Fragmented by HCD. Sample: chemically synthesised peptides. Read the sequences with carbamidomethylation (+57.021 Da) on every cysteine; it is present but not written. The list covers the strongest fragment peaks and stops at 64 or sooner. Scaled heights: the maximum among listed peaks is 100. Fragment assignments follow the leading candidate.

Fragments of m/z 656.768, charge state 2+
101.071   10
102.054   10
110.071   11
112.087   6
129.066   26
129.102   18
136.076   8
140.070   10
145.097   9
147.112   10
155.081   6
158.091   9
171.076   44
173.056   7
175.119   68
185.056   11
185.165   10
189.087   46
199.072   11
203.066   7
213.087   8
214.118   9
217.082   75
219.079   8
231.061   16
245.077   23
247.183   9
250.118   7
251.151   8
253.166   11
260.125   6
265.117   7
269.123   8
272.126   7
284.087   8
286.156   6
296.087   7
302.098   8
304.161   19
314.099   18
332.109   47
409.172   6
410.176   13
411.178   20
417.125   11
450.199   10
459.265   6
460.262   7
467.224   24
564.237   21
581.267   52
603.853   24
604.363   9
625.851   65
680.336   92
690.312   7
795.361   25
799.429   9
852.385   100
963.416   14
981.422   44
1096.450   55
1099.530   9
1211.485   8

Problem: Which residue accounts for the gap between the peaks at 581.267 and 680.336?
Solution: The residue mass of valine (V) is 99.068, which matches the gap of 99.069.

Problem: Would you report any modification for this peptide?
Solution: None to report.

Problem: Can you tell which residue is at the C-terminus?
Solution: Arginine, symbol R.

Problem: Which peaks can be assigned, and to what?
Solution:
- imm. E, 102.054
- imm. R-NH3, 112.087
- imm. Y, 136.076
- y1-NH3, 158.091
- internal-GD, 173.056
- y1, 175.119
- a2, 189.087
- b2-H2O, 199.072
- internal-DD-CO, 203.066
- internal-VN, 214.118
- b2, 217.082
- internal-DD, 231.061
- internal-DE, 245.077
- internal-DEG-H2O, 284.087
- internal-DEG, 302.098
- y2, 304.161
- b3-H2O, 314.099
- b3, 332.109
- internal-DDEG, 417.125
- y3-NH3, 450.199
- y3, 467.224
- y4-NH3, 564.237
- y4, 581.267
- y5, 680.336
- y6, 795.361
- y7, 852.385
- y8-H2O, 963.416
- y8, 981.422
- y9, 1096.450
- y10, 1211.485

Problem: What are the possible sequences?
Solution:
1. TDDEGDVNYER 0.99

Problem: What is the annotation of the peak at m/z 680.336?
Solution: The peak at m/z 680.336 comes from y5, that is, the last 5 residues (VNYER), charge 1+.

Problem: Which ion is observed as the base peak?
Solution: Ion: y7. m/z: 852.385. Corresponds to the last 7 residues (GDVNYER), charge 1+.

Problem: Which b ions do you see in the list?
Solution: b2 and b3.